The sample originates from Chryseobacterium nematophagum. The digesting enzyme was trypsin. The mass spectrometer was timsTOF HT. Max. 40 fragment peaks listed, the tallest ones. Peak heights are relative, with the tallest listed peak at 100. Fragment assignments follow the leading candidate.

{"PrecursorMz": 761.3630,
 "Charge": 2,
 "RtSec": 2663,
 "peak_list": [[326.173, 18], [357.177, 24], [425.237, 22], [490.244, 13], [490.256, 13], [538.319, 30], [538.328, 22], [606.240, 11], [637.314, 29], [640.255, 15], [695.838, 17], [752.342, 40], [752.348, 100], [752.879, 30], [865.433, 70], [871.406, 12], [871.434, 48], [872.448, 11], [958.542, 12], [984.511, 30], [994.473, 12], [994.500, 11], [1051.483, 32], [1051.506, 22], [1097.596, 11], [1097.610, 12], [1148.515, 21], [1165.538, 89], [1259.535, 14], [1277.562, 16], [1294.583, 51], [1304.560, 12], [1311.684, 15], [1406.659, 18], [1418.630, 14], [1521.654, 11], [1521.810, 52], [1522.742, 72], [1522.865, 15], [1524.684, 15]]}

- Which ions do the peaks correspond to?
  490.256 -> y(4); 637.314 -> y(5) +F; 752.348 -> y(6) +D; 865.433 -> y(7) +I; 994.473 -> y(8) +E; 1165.538 -> y(10) +NG; 1294.583 -> y(11) +E; 357.177 -> b(3) +NLE; 1148.515 -> y(10)-NH3; 1277.562 -> y(11)-NH3; 640.255 -> b(6)-NH3

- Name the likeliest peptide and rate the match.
  NLENGEIDFDDLK (0.99)